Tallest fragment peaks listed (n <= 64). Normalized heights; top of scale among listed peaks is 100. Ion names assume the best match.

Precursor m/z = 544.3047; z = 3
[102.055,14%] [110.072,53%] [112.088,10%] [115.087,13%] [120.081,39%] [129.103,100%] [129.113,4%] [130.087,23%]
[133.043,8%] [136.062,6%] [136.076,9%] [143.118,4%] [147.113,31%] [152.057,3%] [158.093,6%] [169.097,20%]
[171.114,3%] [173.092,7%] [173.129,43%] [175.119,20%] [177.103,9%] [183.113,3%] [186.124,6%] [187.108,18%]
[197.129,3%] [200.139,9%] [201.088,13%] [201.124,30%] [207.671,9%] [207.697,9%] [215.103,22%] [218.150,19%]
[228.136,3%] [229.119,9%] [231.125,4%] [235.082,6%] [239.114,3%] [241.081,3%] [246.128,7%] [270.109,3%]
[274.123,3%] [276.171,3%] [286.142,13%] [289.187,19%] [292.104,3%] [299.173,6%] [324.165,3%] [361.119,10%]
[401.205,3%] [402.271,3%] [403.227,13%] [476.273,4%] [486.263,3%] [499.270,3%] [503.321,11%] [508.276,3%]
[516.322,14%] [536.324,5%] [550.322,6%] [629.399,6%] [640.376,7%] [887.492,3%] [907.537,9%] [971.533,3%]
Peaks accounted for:
- imm H, 110.072
- imm F, 120.081
- y1-H2O, 129.103
- y1-NH3, 130.087
- y1, 147.113
- a2, 187.108
- y2-H2O, 200.139
- y2-NH3, 201.124
- b2, 215.103
- y2, 218.150
- int. DLG, 286.142
- y3, 289.187
- y4, 402.271
- y5, 503.321
- y10++, 550.322
- y6, 640.376
- y9-CH4SO, 907.537
- y9, 971.533
Candidates, best first:
  VDLGFKAM[+15.9949]IHTLAAK | 0.99
Modifications: oxidation on M8 | Formula: C74H123N19O20S | Theoretical neutral mass: 1629.8912 Da | Error: +0.6 ppm | Intensity explained: 55% | Backbone bonds with an ion: 9 of 14

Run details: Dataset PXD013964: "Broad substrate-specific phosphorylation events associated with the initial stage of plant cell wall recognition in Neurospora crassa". The sample was taken from Neurospora crassa. Recorded for this sample: strain: FGSC 2489; genotype: wild type; medium: Vogel's salts, pre-grown on 2% sucrose; treatment: D-glucose; dose: 2 mM; time: 2 minute; extract: IMAC phosphopeptide enrichment. Proteolytic enzyme: trypsin. Acquisition instrument: Q Exactive.